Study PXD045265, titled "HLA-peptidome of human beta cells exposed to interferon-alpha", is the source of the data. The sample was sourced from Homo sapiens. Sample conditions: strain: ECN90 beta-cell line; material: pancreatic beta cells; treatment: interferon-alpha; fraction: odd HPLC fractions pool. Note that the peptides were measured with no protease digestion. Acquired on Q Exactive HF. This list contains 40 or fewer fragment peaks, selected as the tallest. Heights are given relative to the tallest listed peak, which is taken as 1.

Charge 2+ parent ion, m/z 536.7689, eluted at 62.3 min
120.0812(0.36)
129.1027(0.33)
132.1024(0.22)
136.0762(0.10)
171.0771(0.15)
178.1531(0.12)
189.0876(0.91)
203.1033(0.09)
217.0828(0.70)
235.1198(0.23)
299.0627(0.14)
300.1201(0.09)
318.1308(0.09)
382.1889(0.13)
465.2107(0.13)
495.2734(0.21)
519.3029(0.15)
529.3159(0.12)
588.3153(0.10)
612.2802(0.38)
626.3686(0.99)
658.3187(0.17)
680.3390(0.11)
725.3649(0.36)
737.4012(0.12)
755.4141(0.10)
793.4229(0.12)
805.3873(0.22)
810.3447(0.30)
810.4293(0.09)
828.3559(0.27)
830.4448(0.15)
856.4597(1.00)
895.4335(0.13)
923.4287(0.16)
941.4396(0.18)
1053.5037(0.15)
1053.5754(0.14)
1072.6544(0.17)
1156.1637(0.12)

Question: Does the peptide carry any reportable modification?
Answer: Nope.

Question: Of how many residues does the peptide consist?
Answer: Length: 9 residues.

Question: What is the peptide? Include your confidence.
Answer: SETEPHFIL
Certainty: 0.99

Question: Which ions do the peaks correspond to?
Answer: 132.1024 [y1], 529.3159 [y4], 626.3686 [y5], 755.4141 [y6], 856.4597 [y7], 217.0828 [b2], 318.1308 [b3], 828.3559 [b7], 941.4396 [b8], 737.4012 [y6-18], 300.1201 [b3-18], 810.3447 [b7-18], 923.4287 [b8-18], 189.0876 [a2], 235.1198 [int(PH)], 382.1889 [int(PHF)], 465.2107 [int(TEPH)], 495.2734 [int(PHFI)], 120.0812 [immonium F]